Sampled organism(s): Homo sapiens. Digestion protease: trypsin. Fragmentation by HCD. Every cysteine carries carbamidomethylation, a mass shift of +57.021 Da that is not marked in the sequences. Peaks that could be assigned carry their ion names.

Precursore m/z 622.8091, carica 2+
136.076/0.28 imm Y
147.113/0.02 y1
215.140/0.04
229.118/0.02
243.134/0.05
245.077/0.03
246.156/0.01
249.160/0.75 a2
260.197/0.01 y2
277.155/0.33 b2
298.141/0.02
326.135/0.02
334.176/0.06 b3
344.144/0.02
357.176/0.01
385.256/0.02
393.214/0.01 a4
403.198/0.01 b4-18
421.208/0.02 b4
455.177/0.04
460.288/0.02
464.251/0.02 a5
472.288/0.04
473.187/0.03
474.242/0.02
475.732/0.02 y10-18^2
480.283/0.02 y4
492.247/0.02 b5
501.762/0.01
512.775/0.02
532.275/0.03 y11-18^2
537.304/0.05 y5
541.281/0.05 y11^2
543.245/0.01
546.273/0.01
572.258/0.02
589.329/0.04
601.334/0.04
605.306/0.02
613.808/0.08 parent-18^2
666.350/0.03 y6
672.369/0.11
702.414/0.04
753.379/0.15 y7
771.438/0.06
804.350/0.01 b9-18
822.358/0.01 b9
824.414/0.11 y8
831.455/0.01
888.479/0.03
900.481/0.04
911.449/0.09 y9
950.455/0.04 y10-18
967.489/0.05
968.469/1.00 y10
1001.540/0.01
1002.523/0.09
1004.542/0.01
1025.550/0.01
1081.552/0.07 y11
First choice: YLGSASQ[+0.9840]GGYLK
Assignment confidence: 0.99
Other candidates: -
Modified residues: deamidation on Q7
Calculated mass: 1243.6085 Da
Precursor error: -3.9 ppm
Matched intensity: 76%
Protein match: Mitogen-activated protein kinase kinase kinase 6 (MAP3K6, O95382)
Protein positions: 708-719
Protein's organism: Homo sapiens